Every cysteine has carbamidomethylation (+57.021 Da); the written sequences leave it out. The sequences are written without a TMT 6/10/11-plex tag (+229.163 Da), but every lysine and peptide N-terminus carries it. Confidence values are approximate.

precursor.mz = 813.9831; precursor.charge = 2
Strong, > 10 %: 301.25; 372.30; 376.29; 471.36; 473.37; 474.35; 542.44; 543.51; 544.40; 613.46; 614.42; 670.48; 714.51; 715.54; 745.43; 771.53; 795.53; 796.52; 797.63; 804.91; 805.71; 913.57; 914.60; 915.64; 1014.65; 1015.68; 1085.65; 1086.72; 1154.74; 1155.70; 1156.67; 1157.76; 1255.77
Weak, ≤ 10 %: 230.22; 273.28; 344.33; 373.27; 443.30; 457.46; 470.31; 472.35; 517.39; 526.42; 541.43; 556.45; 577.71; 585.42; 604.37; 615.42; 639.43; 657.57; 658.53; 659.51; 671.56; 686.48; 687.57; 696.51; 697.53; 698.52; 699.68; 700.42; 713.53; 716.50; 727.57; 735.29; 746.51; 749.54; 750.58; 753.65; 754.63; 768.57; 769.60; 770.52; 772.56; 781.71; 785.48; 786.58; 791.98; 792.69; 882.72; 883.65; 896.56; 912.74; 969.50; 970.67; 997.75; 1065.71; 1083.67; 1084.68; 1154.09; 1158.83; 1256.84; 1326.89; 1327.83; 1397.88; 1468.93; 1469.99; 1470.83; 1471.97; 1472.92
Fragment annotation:
- y1, 376.29
- y2, 473.37
- y3, 544.40
- y4, 658.53
- y5, 745.43
- y7, 913.57
- y7^2+, 457.46
- y8, 1014.65
- y9, 1085.65
- y10, 1156.67
- y11, 1255.77
- y12, 1326.89
- b1, 301.25
- b2, 372.30
- b3, 471.36
- b4, 542.44
- b5, 613.46
- b6, 714.51
- b8, 882.72
- b9, 969.50
- b10, 1083.67
- b11, 1154.74
- y3-H2O, 526.42
- y5-H2O, 727.57
- y7-NH3, 896.56
- b6-H2O, 696.51
- b10-H2O, 1065.71
- a1, 273.28
- a2, 344.33
- a3, 443.30
- a5, 585.42
- a6, 686.48
- prec-H2O^2+, 804.91
- b2 13C, 373.27
- b3 13C, 472.35
- y2 13C, 474.35
- b5 13C, 614.42
- y4 13C, 659.51
- b6-H2O 13C, 697.53
- b6 13C, 715.54
- y5 13C, 746.51
- b8 13C, 883.65
- y7 13C, 914.60
- y8 13C, 1015.68
- b10 13C, 1084.68
- y9 13C, 1086.72
- b11 13C, 1155.70
- y10 13C, 1157.76
- y11 13C, 1256.84
- y12 13C, 1327.83
Top candidate: AAVAATPASNAPK, probability 0.99
PTMs: only the fixed ones | Formula: C66[13C]8H125N17[15N]2O21 | Monoisotopic mass: 1625.9507 Da | Bonds covered: 11 of 12 | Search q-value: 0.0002 | Protein: Methyl-accepting chemotaxis sensory transducer (Synpcc7942_1015, Q31PH4) | Location: 353-365 | Taxon: Synechococcus elongatus | Precursor neutral mass: 1625.952 Da | Order not shown by the fragments: P7-A8

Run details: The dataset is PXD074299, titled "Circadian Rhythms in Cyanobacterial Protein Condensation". The sample comes from Synechococcus elongatus PCC 7942 = FACHB-805. Sample conditions: strain: PCC 7942; time: dusk; extract: insoluble pellet fraction. Protease for the digest: trypsin. MS/MS on Orbitrap Fusion Lumos, fragmentation by CID. Fragments were measured at unit resolution, so match them within 0.5 m/z.